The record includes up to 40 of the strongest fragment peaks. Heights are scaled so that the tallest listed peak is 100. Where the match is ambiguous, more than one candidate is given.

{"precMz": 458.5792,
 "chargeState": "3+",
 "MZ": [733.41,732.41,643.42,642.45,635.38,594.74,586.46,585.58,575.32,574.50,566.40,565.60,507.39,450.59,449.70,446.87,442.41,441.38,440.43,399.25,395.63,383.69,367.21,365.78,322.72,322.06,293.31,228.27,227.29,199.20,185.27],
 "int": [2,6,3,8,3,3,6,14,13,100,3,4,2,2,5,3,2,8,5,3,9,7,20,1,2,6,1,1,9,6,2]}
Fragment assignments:
y4+: 507.39
y6+: 635.38
y7+: 732.41
y8++: 395.63
y11++: 574.50
b2+: 227.29
b5+: 585.58
b6+: 642.45
a2+: 199.20
b5+ 13C: 586.46
b6+ 13C: 643.42
y7+ 13C: 733.41
Proposed peptide: LLPNFGPGAM(+15.99)NVK (confidence 0.70); else LLPNFGP(+15.99)GAMNVK (confidence 0.15)
Neutral mass: 1372.716 Da

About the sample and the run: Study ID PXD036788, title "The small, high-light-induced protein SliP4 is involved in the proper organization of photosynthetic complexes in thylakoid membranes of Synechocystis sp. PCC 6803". The sample under study is from Synechocystis sp. PCC 6803. Protein cleavage by trypsin. The measurements were made on LTQ Orbitrap Velos. Expect fragment mass errors of up to 0.5 m/z.